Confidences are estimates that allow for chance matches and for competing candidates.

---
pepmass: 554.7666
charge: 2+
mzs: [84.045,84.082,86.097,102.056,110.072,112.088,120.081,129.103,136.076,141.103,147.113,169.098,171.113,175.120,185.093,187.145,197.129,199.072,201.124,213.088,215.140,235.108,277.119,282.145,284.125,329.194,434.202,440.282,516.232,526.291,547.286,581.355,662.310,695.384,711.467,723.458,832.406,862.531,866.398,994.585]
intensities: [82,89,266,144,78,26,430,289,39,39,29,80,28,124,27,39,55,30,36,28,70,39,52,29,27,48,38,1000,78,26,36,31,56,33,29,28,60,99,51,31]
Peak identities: 175.12 = y1, 434.20 = y4, 547.29 = y5, 662.31 = y6, 866.40 = y8, 282.15 = b3-H2O, 102.06 = a1, 215.14 = a2, 84.05 = imm E-H2O, 86.10 = imm L/I, 112.09 = imm R-NH3, 120.08 = imm F
Peptide call: ELGFDLSGDR
ID confidence: near certain, 99%
Mods: none; Monoisotopic mass: 1107.5197 Da; Intensity explained: 35%; Bonds covered: 5 of 9; Protein: Citramalate synthase (leuA2, A0ABY3YXQ7); Protein positions: 354-363; Measured neutral mass: 1107.519 Da; Order taken from the database: E1-L2, G3-F4, S7-D9

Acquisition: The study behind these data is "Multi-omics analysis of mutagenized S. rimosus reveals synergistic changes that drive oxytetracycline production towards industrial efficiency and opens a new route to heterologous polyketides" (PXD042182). Sample origin: Streptomyces rimosus subsp. rimosus. The enzyme used for digestion was trypsin. Instrument = Q Exactive HF. Fragment peaks have been charge-reduced to 1+ wherever their charge could be determined.